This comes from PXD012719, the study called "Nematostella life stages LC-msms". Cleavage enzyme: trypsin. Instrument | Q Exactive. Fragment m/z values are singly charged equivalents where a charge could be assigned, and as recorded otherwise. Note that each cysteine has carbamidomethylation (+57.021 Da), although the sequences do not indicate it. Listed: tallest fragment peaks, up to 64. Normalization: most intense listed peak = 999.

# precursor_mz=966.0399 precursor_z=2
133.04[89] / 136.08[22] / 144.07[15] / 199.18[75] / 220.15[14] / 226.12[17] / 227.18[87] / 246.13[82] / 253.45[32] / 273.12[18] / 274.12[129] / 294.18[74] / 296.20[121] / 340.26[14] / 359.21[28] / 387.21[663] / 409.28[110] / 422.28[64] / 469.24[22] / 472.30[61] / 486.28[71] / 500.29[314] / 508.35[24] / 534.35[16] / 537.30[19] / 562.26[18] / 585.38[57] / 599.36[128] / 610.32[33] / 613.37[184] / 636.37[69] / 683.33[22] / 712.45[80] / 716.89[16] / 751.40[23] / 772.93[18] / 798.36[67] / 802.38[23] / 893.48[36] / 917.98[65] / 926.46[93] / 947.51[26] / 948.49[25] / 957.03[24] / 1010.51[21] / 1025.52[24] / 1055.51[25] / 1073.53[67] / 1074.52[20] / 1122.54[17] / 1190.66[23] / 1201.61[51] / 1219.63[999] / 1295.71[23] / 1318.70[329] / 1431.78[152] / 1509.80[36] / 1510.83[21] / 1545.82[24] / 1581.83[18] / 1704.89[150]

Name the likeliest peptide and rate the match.
LLCIIVPNKEDVDKFK (99%)

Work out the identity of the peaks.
{"294.18": "y2", "422.28": "y3", "537.30": "y4", "636.37": "y5", "751.40": "y6", "1219.63": "y10", "610.32": "y10 2+", "1318.70": "y11", "1431.78": "y12", "772.93": "y13 2+", "1704.89": "y14", "227.18": "b2", "387.21": "b3", "500.29": "b4", "613.37": "b5", "712.45": "b6", "1295.71": "b11", "1509.80": "b13", "1201.61": "y10-H2O", "199.18": "a2", "359.21": "a3", "472.30": "a4", "585.38": "a5", "957.03": "precursor-H2O 2+", "246.13": "int(LC-CO)", "274.12": "int(LC)", "469.24": "int(PNKE)", "486.28": "int(CIIV)", "683.33": "int(PNKEDV)", "133.04": "immonium C(cam)"}

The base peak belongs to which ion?
Ion: y10. m/z: 1219.63. Corresponds to the last 10 residues (PNKEDVDKFK), charge 1+.